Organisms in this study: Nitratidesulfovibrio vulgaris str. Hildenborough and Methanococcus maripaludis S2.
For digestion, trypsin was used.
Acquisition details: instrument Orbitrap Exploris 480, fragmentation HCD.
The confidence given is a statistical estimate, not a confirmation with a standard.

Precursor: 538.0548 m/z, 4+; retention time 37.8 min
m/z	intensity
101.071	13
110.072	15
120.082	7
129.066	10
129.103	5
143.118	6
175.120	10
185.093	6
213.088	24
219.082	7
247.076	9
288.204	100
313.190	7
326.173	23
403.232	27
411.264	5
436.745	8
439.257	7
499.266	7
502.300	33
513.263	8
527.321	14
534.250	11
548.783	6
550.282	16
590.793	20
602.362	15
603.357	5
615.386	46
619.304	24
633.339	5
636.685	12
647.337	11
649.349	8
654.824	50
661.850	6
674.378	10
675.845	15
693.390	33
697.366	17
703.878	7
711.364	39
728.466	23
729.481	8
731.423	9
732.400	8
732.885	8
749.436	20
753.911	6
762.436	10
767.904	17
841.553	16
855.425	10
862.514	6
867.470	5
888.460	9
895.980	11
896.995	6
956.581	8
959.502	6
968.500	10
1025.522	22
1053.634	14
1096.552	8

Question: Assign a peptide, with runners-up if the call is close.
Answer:
1. AGLDVFRAEHPDLILVDLR | secure

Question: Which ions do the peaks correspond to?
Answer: y2 at 288.204, b12(2+) at 654.824, y5 at 615.386, b13(2+) at 711.364, y18(3+) at 693.390, y4 at 502.300, y3 at 403.232, internal-PD at 213.088, internal-PDL at 326.173, y6 at 728.466, b14(2+) at 767.904, y7 at 841.553, immonium H at 110.072, y9(2+) at 527.321, y9 at 1053.634, a2 at 101.071, y16(3+) at 636.685, b2 at 129.066, y17(3+) at 674.378, y1 at 175.120, y8 at 956.581, b10 at 1096.552, immonium F at 120.082, internal-PDLI at 439.257, b9 at 959.502, internal-PD-CO at 185.093, b10(2+) at 548.783

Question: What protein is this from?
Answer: Response regulator/sensory box/GGDEF domain/EAL domain protein (DVU_0408, Q72F10, Nitratidesulfovibrio vulgaris), residues 40 to 58.

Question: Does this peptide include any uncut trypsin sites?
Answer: missed=1; after R7.